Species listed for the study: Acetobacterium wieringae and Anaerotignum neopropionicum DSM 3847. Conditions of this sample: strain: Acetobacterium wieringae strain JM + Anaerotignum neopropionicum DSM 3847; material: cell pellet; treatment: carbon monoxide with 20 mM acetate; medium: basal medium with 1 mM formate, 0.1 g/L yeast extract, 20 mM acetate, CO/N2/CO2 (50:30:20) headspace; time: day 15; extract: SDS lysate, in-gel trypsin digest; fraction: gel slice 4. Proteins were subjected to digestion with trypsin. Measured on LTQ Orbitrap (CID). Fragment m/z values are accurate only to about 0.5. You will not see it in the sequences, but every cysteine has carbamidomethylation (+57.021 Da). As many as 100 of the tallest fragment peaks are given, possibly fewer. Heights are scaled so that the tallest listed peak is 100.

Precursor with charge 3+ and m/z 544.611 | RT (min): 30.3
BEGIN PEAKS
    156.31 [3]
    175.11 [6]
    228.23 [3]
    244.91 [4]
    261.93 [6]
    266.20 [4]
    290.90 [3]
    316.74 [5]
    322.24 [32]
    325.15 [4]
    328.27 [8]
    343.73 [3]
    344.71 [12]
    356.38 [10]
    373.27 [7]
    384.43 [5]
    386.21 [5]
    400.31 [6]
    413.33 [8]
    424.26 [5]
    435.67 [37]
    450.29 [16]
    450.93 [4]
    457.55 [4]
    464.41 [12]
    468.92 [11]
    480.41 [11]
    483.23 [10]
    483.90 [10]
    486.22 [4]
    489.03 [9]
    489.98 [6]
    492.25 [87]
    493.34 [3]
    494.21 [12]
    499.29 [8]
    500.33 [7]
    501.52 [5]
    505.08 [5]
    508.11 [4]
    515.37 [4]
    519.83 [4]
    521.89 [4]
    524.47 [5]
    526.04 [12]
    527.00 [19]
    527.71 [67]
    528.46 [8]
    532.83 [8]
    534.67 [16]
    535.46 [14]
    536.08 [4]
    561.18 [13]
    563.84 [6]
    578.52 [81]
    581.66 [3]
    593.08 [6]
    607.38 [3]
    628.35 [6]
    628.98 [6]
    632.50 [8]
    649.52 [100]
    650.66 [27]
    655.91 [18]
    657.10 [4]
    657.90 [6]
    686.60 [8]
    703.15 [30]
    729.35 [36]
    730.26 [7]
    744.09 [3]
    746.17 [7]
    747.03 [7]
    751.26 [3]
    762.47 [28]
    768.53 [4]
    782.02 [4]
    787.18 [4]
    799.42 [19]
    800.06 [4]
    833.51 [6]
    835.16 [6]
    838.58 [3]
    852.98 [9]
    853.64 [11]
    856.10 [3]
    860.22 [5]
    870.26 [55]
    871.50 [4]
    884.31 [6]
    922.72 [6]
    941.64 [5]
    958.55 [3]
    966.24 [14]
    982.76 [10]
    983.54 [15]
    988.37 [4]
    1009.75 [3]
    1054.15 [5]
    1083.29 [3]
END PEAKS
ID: INVDDNQALAQQFR
Probability correct: 0.99
Molecular formula: C69H110N22O24
Matched intensity: 52%
Bond coverage: 8 of 13
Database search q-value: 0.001
Order not fixed by the main ion series: I1-N2, V3-Q7
Peak annotations:
m/z 649.52: y5
m/z 492.25: b9(2+)
m/z 578.52: y4
m/z 527.71: b10(2+)
m/z 435.67: b8(2+)
m/z 729.35: b13(2+)
m/z 322.24: y2
m/z 703.15: y12(2+)
m/z 762.47: y6
m/z 650.66: y5 13C
m/z 799.42: b7
m/z 655.91: b12(2+)
m/z 450.29: y3
m/z 983.54: b9
m/z 483.23: b9-18(2+)
m/z 175.11: y1
m/z 833.51: y7
m/z 424.26: b4-18
m/z 228.23: b2